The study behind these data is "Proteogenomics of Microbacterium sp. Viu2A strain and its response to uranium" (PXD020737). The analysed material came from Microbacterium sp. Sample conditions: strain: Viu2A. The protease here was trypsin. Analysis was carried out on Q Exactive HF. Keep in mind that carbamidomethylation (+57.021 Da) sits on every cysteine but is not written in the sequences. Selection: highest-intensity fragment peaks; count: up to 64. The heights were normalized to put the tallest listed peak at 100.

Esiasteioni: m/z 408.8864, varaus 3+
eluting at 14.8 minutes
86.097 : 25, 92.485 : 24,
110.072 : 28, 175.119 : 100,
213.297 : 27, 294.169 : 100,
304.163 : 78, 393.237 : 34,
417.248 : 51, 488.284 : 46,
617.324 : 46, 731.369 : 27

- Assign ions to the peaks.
  175.119 -> y1, 304.163 -> y2, 417.248 -> y3, 488.284 -> y4, 617.324 -> y5, 731.369 -> y6, 294.169 -> b2, 393.237 -> b3, 86.097 -> L/I immonium, 110.072 -> H immonium

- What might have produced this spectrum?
  RHVTNEAIER
Conf.: firm, 99%

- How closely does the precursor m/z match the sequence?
  Calculated m/z 408.8863 implies an error of +0.2 ppm.

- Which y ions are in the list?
  y1, y2, y3, y4, y5 and y6.

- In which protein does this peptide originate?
  Acyl-CoA dehydrogenase (F6W70_11945, A0AAD3ZY67, Microbacterium maritypicum), residues 23 to 32.